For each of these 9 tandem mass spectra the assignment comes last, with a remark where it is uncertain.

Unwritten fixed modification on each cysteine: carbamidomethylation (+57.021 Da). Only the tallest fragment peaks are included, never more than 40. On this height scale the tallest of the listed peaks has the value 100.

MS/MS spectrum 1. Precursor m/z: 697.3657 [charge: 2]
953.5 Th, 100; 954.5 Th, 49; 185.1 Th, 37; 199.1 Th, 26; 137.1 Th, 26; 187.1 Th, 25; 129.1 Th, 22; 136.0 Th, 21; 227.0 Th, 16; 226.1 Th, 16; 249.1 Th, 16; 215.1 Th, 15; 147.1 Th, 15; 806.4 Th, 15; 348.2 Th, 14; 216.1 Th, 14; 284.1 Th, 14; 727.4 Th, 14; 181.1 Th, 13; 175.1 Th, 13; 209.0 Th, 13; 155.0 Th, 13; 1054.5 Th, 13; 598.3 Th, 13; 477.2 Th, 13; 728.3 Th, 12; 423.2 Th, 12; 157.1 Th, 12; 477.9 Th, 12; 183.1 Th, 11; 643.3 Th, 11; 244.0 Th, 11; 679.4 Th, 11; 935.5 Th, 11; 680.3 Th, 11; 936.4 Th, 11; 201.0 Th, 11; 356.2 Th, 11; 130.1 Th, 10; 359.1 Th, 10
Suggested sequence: EPLTPEEVQSVR(+10)
Chance of being right: 0.99
Annotated peaks: y1 185.1, y2 284.1, y5 598.3, y6 727.4, y8 953.5, y8²⁺ 477.2, y9 1054.5, b2 227.0, y8-H2O 935.5, b2-H2O 209.0, b4-H2O 423.2, a2 199.1, y8 isotope 954.5

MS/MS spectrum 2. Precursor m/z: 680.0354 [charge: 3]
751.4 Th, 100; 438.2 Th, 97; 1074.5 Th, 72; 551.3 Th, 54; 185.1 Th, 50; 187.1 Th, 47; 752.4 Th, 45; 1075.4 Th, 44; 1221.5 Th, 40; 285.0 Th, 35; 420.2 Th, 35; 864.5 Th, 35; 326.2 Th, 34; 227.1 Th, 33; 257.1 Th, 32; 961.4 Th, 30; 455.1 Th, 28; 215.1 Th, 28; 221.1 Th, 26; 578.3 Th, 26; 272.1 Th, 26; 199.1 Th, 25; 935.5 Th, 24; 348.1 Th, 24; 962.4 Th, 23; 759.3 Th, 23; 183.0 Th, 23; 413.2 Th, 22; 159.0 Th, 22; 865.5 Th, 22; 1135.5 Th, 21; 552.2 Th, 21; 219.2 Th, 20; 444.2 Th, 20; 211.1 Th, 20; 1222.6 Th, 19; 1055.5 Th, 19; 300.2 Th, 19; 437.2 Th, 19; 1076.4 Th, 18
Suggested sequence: unassigned

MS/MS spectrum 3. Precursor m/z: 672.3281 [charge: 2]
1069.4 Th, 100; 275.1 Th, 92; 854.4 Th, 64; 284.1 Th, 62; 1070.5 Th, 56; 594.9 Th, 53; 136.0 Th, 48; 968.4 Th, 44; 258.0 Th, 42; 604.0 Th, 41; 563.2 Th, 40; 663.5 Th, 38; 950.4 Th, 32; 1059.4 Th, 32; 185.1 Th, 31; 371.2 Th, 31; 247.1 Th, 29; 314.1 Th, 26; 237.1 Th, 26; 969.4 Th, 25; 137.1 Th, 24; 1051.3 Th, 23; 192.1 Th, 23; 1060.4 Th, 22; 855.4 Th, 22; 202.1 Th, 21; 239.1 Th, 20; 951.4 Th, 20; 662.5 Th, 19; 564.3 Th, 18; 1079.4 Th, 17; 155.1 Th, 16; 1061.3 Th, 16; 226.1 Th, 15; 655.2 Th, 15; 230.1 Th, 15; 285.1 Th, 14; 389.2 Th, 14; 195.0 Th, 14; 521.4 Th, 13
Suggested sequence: HHTNPVGTEWR(+10)
Chance of being right: 0.99
Annotated peaks: y1 185.1, y2 371.2, y7 854.4, y8 968.4, y9 1069.4, y10²⁺ 604.0, b2 275.1, a2 247.1, p-H2O²⁺ 663.5, y7 isotope 855.4, y8 isotope 969.4, y9 isotope 1070.5

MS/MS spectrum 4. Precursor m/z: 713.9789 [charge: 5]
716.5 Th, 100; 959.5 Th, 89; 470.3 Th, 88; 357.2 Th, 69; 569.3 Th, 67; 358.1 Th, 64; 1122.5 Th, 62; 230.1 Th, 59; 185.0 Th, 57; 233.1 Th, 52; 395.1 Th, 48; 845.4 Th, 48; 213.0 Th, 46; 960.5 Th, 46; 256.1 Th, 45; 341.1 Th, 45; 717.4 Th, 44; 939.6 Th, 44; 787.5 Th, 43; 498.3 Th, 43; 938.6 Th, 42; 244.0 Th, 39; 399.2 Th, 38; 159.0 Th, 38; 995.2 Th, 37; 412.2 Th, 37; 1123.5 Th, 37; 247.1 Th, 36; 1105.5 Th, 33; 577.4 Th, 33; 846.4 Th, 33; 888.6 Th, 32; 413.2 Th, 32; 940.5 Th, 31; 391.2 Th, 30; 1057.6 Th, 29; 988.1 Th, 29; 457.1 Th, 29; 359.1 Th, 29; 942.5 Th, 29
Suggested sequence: none found

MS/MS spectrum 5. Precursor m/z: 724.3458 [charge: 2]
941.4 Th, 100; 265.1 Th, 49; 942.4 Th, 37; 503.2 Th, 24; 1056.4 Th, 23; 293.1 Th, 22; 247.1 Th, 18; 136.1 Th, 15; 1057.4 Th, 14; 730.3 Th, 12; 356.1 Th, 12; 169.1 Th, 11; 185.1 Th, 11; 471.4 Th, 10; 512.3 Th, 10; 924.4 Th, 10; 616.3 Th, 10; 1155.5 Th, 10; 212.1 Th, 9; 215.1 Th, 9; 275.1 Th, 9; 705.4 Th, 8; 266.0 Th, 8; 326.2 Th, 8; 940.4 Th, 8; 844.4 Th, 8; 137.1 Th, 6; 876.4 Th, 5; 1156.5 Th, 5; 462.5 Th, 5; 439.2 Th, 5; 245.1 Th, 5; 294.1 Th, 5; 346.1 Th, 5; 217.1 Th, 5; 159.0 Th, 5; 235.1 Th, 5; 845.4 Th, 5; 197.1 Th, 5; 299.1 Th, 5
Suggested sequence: EYVDPNNIFGNR(+10)
Chance of being right: 0.99
Annotated peaks: y1 185.1, y2 299.1, y3 356.1, y4 503.2, y5 616.3, y6 730.3, y7 844.4, y8 941.4, y8²⁺ 471.4, y9 1056.4, y10 1155.5, b2 293.1, y8-NH3 924.4, b2-H2O 275.1, a2 265.1, imm. Y 136.1, y7 isotope 845.4, y8 isotope 942.4, y9 isotope 1057.4, y10 isotope 1156.5

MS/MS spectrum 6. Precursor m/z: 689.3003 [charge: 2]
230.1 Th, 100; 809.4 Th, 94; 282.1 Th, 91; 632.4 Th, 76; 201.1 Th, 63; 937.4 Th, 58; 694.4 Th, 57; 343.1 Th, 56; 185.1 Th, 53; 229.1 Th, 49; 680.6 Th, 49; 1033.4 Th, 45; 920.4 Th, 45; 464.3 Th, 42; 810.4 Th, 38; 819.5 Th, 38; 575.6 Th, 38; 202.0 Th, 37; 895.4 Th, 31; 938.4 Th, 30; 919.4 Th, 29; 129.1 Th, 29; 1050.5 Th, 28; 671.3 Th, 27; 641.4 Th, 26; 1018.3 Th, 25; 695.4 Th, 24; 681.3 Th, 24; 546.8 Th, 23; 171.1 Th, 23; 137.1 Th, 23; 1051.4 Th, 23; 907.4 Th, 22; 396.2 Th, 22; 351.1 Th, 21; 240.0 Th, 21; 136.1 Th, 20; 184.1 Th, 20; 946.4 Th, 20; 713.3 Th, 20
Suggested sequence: NDLQDTEIS(ph)PR(+10)
Chance of being right: 0.99
Annotated peaks: y1 185.1, y2 282.1, y7 907.4, y10²⁺ 632.4, b2 230.1, b3 343.1, y3-H3PO4 351.1, y4-H3PO4 464.3, y6-H3PO4 694.4, y7-H3PO4 809.4, y8-H3PO4 937.4, y8-NH3 1018.3, y9-H3PO4 1050.5, p-H2O²⁺ 680.6, p-NH3²⁺ 681.3, y6-H3PO4 isotope 695.4, y7-H3PO4 isotope 810.4, y8-H3PO4 isotope 938.4, y9-H3PO4 isotope 1051.4

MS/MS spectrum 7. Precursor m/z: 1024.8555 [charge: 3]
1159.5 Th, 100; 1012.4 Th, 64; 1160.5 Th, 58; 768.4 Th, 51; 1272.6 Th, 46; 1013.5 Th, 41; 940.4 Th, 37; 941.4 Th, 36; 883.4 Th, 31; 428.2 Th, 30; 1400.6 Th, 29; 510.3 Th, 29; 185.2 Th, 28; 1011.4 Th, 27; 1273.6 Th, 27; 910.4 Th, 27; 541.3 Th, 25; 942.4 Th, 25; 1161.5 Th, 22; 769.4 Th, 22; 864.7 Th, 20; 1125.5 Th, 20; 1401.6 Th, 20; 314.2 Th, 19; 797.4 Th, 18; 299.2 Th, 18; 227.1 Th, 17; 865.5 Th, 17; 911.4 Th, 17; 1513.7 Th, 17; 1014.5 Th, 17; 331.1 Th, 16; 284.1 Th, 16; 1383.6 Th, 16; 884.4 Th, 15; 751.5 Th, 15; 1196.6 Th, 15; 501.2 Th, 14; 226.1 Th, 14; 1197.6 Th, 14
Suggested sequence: GIQSDPQALGSFSGTLLQIFEDNLLNER(+10)
Chance of being right: 0.99
Annotated peaks: y1 185.2, y2 314.2, y3 428.2, y4 541.3, y6 768.4, y7 883.4, y8 1012.4, y9 1159.5, y10 1272.6, y11 1400.6, y12 1513.7, y14²⁺ 864.7, b3 299.2, b5 501.2, b8 797.4, b9 910.4, y6-NH3 751.5, y11-NH3 1383.6, y7 isotope 884.4, b9 isotope 911.4, y8 isotope 1013.5, y9 isotope 1160.5, y10 isotope 1273.6, y11 isotope 1401.6

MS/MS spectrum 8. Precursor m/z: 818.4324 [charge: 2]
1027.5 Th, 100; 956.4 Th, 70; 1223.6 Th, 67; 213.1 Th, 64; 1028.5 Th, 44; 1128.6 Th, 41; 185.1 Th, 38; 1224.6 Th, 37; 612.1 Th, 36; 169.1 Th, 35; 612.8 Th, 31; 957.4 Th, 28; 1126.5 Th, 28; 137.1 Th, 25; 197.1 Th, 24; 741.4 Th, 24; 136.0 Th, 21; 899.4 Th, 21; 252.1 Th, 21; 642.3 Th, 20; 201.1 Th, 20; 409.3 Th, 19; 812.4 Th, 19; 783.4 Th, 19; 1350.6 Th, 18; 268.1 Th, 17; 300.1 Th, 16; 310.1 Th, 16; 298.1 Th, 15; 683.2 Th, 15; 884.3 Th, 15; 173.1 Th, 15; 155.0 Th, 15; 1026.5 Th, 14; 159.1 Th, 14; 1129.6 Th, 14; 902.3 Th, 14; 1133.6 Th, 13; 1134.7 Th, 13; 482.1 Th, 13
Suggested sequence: LSPDPVAGSAVSQELR(+10)
Chance of being right: 0.99
Annotated peaks: y1 185.1, y5 642.3, y6 741.4, y7 812.4, y8 899.4, y9 956.4, y10 1027.5, y11 1126.5, y12 1223.6, y12²⁺ 612.1, b2 201.1, y3-H2O 409.3, a2 173.1, b3 or y2 298.1, y9 isotope 957.4, y10 isotope 1028.5, y12 isotope 1224.6

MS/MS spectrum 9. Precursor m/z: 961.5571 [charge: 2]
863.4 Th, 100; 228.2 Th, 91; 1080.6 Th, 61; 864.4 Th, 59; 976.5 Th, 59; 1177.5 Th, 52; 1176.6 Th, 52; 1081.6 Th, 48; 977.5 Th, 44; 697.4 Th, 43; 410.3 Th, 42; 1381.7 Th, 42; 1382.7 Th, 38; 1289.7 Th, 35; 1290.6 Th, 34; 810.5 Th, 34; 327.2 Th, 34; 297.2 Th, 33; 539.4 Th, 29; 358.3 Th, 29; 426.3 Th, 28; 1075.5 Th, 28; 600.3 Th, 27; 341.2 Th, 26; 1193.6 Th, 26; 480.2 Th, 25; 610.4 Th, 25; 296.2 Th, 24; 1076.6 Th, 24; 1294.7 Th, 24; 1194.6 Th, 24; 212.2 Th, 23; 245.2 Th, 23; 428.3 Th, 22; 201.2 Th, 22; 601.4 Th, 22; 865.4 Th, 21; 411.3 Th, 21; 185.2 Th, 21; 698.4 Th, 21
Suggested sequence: INLSLSTLGNVISALVDGK(+8)
Chance of being right: 0.99
Annotated peaks: y2 212.2, y3 327.2, y4 426.3, y5 539.4, y7 697.4, y8 810.5, y11 1080.6, y12 1193.6, y14 1381.7, b2 228.2, b3 341.2, b4 428.3, b4-H2O 410.3, a6 600.3, y6 or b6-H2O 610.4, y13 or b13-H2O 1294.7, y7 isotope 698.4, y11 isotope 1081.6, y12 isotope 1194.6, y14 isotope 1382.7

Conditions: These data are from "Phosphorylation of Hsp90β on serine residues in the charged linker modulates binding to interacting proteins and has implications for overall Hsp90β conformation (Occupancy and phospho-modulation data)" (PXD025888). Species: Homo sapiens. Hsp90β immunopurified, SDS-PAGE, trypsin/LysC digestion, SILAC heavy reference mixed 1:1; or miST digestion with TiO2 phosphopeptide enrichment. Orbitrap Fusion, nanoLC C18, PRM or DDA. Recorded on Orbitrap Fusion. Fragment masses are of low resolution, good to about 0.5 m/z.